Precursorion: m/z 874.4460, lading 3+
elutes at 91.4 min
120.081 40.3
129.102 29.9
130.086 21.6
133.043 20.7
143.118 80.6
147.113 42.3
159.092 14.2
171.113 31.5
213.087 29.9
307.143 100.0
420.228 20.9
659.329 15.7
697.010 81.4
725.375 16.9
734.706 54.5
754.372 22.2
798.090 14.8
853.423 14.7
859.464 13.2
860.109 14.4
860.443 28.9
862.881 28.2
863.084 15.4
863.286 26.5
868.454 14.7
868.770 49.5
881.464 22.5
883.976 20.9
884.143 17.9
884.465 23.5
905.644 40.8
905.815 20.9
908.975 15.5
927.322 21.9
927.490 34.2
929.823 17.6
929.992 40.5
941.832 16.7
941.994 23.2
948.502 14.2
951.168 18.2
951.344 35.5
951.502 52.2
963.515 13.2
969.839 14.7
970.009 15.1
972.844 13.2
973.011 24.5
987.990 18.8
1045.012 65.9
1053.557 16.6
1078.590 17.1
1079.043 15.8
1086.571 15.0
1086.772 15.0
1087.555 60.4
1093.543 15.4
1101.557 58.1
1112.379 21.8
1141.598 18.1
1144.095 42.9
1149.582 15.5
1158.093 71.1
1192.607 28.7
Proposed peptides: not identified
Measured neutral mass: 2620.316 Da

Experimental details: Digestion was done with trypsin. Data were collected with HCD fragmentation on Orbitrap Exploris 480.